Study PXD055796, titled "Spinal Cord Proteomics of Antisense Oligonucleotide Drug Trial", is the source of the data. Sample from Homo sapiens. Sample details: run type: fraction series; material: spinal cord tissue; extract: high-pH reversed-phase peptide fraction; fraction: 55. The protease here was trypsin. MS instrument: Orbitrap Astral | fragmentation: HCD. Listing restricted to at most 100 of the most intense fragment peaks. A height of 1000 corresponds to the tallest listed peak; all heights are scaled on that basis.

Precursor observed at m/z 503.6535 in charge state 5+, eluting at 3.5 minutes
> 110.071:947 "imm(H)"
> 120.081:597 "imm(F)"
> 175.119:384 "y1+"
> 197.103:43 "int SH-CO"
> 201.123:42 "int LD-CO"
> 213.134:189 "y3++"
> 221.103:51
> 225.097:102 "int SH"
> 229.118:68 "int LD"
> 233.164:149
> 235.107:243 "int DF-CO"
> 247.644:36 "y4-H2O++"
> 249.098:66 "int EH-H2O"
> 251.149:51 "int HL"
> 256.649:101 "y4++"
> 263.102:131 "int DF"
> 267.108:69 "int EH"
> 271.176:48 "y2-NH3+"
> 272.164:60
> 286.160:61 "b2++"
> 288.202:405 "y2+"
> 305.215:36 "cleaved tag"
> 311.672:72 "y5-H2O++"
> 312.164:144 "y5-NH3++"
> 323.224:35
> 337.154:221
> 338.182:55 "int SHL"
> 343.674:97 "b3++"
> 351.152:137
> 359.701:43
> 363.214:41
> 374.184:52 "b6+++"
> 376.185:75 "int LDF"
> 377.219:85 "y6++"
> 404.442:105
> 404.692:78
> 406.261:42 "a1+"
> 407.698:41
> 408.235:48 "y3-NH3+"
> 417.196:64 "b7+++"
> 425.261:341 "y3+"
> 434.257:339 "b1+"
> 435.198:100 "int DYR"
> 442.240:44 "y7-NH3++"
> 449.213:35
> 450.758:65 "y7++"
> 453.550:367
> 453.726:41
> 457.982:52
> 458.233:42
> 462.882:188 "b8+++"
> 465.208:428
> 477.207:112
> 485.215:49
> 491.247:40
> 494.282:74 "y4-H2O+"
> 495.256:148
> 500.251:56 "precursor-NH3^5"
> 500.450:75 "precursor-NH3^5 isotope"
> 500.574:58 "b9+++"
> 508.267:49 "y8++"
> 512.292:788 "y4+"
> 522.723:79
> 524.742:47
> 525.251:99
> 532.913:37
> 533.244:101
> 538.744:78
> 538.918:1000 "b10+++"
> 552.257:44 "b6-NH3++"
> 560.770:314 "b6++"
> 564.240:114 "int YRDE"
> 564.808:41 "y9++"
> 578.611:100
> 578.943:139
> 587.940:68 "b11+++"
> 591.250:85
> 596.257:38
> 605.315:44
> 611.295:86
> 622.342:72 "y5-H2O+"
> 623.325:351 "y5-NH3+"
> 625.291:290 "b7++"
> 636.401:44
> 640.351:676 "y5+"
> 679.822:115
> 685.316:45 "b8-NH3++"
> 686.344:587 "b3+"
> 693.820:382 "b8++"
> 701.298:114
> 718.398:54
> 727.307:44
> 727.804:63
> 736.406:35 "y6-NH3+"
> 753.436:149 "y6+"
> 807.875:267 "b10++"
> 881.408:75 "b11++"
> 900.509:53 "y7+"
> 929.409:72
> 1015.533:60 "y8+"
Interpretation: [TMTpro]-EHDYRDEHLDFIQSHLR
Probability correct: 0.99
Mods: a TMTpro tag on the N-terminus | Formula: C104[13C]7H165N31[15N]2O34 | Explained intensity: 75% | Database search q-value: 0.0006 | Protein match: Cytoplasmic dynein 1 light intermediate chain 2 (DYNC1LI2, O43237) | Residues: 243-259 | Measured neutral mass: 2513.231 Da | Order taken from the database: Y4-D6